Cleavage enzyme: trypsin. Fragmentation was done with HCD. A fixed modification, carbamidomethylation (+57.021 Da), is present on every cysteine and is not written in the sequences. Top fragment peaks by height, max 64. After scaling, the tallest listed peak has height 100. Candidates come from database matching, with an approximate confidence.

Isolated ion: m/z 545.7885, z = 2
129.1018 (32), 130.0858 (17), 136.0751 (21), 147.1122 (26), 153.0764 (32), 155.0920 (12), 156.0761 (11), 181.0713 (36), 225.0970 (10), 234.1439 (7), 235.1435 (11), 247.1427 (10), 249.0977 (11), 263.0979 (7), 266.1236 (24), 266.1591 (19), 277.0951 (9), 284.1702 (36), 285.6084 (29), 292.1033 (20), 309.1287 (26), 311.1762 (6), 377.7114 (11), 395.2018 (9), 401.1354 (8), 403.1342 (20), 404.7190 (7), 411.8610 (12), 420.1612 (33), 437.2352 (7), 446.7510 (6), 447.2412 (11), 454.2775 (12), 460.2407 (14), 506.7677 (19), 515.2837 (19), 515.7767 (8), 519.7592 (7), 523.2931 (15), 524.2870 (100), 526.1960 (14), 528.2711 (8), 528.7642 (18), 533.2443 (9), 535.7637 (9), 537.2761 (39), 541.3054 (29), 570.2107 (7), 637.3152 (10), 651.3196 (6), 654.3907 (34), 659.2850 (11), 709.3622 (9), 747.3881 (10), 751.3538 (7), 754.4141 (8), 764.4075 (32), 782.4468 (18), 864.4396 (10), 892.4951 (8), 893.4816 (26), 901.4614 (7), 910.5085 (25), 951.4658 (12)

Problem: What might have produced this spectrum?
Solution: (carb)-HQQLSGLHK, 0.99

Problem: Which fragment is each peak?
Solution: 129.1018 = y1-18; 130.0858 = y1-17; 147.1122 = y1; 153.0764 = a1; 181.0713 = b1; 266.1591 = y2-18; 284.1702 = y2; 292.1033 = b2-17; 309.1287 = b2; 395.2018 = b7-18(2+); 420.1612 = b3-17; 446.7510 = y8-18(2+); 447.2412 = y8-17(2+); 454.2775 = y4; 523.2931 = y5-18; 524.2870 = y5-17; 533.2443 = b4-17; 537.2761 = parent-17(2+); 541.3054 = y5; 654.3907 = y6; 782.4468 = y7; 892.4951 = y8-18; 893.4816 = y8-17; 910.5085 = y8

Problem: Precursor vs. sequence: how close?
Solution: The error is -5.0 ppm relative to the theoretical m/z of 545.7912.